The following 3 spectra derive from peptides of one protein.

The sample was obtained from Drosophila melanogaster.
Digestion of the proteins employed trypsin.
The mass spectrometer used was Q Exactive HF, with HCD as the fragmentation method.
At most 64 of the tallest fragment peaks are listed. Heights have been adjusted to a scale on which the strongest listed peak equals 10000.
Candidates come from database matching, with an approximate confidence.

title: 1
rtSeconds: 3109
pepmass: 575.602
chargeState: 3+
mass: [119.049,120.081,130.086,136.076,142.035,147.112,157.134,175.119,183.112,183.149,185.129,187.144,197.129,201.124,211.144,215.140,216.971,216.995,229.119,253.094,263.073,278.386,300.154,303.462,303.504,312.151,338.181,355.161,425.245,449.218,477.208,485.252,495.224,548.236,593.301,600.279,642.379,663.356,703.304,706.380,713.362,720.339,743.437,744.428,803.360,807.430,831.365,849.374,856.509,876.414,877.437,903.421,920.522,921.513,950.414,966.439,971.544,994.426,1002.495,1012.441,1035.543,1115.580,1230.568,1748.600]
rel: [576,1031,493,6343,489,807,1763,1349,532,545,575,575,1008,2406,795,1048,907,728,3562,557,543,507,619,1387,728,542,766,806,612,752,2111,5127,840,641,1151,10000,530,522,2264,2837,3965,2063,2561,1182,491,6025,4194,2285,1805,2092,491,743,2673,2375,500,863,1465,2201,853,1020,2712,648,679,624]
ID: ELDHPEQYLDFYR
ID confidence: 0.99
Runners-up: nothing close
Identified fragments:
m/z 600.279: y4
m/z 136.076: imm. Y
m/z 485.252: y3
m/z 831.365: b7-H2O
m/z 713.362: y5
m/z 849.374: b7
m/z 703.304: b6-H2O
m/z 994.426: b8-H2O
m/z 477.208: b4-H2O
m/z 876.414: y6
m/z 175.119: y1
m/z 215.140: a2
m/z 120.081: imm. F
m/z 1012.441: b8
m/z 495.224: b4
m/z 355.161: int. PEQ
m/z 338.181: y2
m/z 1230.568: y9
m/z 253.094: int. DH
Further peaks fit a co-eluting peptide: IDITIM(ox)DALK [z=2] - y1 147.112, b2 229.119, y5 593.301, y6 706.380, y7 807.430, y9 1035.543

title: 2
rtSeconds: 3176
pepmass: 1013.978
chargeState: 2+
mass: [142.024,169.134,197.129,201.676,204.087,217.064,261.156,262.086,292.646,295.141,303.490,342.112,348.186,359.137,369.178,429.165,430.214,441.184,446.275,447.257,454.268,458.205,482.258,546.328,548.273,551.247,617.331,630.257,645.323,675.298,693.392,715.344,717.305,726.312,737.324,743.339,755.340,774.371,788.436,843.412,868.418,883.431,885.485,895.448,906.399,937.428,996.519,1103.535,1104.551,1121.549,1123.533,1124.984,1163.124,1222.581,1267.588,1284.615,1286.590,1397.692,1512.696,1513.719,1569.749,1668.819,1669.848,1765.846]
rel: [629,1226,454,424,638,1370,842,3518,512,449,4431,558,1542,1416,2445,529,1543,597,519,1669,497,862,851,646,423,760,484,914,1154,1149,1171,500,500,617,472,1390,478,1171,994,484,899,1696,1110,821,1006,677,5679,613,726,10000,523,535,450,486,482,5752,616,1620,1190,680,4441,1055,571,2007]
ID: M(ox)NPVGDIYPESDFVVSNK
ID confidence: 0.99
Runners-up: nothing close
Identified fragments:
m/z 1121.549: y10
m/z 1284.615: y11
m/z 1569.749: y14
m/z 262.086: b2
m/z 369.178: int. PVGD
m/z 1765.846: y16
m/z 883.431: y16^2+
m/z 447.257: y4
m/z 1397.692: y12
m/z 430.214: a4
m/z 348.186: y3
m/z 359.137: b3
m/z 743.339: b7
m/z 169.134: int. PV-CO
m/z 1512.696: y13
m/z 693.392: y6
m/z 645.323: int. PVGDIY
m/z 675.298: int. PESDFV
m/z 1668.819: y15
m/z 906.399: b8
m/z 630.257: b6
m/z 458.205: b4
m/z 482.258: int. PVGDI
m/z 261.156: y2
m/z 895.448: y8
m/z 546.328: y5
m/z 726.312: b7-NH3
m/z 1103.535: y10-H2O
m/z 441.184: b4-NH3
m/z 342.112: b3-NH3
m/z 429.165: int. PESD
m/z 715.344: a7
m/z 1267.588: y11-NH3
m/z 197.129: int. PV
m/z 295.141: b3-CH4SO

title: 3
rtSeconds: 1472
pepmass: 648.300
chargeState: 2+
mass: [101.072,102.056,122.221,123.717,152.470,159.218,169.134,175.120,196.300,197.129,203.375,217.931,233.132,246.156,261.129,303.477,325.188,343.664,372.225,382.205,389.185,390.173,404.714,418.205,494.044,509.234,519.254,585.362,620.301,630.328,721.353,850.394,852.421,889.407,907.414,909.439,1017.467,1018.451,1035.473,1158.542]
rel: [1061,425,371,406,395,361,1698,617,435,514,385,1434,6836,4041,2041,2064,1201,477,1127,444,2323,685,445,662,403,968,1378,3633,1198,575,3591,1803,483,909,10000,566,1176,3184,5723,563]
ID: M(ox)LQGETTTGDAR
ID confidence: 0.99
Runners-up: nothing close
Identified fragments:
m/z 907.414: y9
m/z 233.132: a2
m/z 1035.473: y10
m/z 246.156: y2
m/z 721.353: y7
m/z 1018.451: y10-NH3
m/z 389.185: b3
m/z 261.129: b2
m/z 850.394: y8
m/z 519.254: y5
m/z 325.188: b3-CH4SO
m/z 620.301: y6
m/z 1017.467: y10-H2O
m/z 101.072: imm. Q
m/z 509.234: y10-H2O^2+
m/z 889.407: y9-H2O
m/z 418.205: y4
m/z 175.120: y1
m/z 197.129: b2-CH4SO
m/z 102.056: imm. E

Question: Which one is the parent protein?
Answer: LP02352p (Dmel\CG18596, Q9VD22).

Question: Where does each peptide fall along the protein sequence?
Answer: ELDHPEQYLDFYR (484-496), MLQGETTTGDAR (658-669), MNPVGDIYPESDFVVSNK (962-979).

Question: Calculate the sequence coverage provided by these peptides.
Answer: Together they cover 43 out of 1136 residues (4%).